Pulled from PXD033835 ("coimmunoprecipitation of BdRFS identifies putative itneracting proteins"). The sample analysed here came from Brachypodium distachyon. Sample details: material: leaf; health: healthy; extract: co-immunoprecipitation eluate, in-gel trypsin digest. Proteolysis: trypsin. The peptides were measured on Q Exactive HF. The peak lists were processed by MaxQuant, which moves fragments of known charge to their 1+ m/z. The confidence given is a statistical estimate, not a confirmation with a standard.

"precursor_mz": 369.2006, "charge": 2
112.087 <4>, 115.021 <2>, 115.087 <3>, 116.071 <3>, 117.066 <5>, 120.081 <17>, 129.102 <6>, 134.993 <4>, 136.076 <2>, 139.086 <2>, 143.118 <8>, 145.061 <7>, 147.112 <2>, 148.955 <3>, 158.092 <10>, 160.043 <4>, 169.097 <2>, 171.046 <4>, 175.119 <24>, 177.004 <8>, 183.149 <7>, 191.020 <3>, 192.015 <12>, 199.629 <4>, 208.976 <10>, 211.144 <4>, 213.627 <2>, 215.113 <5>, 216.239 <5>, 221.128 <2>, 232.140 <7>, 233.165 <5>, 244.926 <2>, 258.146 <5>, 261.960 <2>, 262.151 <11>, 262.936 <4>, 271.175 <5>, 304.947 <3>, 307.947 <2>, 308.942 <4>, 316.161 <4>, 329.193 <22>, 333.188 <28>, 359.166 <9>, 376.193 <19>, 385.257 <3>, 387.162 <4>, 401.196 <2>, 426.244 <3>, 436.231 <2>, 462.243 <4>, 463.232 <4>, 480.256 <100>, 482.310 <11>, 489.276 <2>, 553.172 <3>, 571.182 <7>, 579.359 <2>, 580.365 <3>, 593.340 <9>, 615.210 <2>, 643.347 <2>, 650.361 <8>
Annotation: 175.119 y_1 +R; 232.140 y_2 +G; 333.188 y_3 +T; 480.256 y_4 +F; 593.340 y_5 +I; 650.361 y_6 +G; 145.061 b_2 +SG; 258.146 b_3 +I; 158.092 y_1-NH3; 215.113 y_2-NH3; 316.161 y_3-NH3; 462.243 y_4-H2O; 463.232 y_4-NH3; 117.066 a_2; 112.087 R-NH3 immonium; 120.081 F immonium
ID: SGIFTGR [very strong]
Modifications: none
Molecular formula: C32H52N10O10
Calculated mass: 736.3868 Da
Mass error: -0.2 ppm
Intensity explained: 51%
From protein: Oryzain alpha chain (LOC100831807, I1J2L7)
Position in protein: 278-284
Neutral mass: 736.387 Da
Order not shown by the fragments: none